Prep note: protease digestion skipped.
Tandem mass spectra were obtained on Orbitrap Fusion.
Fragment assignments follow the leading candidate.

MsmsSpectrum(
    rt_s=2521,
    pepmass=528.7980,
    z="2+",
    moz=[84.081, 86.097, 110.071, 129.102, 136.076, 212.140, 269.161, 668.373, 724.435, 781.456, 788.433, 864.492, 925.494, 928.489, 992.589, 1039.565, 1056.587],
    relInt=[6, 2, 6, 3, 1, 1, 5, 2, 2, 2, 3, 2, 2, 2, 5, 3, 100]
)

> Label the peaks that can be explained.
1056.587,parent
110.071,imm(H)
84.081,imm(K-NH3)
269.161,y2
788.433,b7
781.456,y7
928.489,y8
86.097,imm(L/I)
864.492,y8-CH4SO
925.494,b8
668.373,y6
724.435,b7-CH4SO
212.140,b2-CH4SO

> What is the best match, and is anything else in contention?
KM(ox)LSALQHL (confidence 0.99)

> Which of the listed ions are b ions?
b7 and b8.

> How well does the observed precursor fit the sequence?
We calculate m/z 528.7972, so the error is +1.6 ppm.

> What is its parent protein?
F-box/LRR-repeat protein 18 (FBXL18, Q96ME1), residues 138 to 146.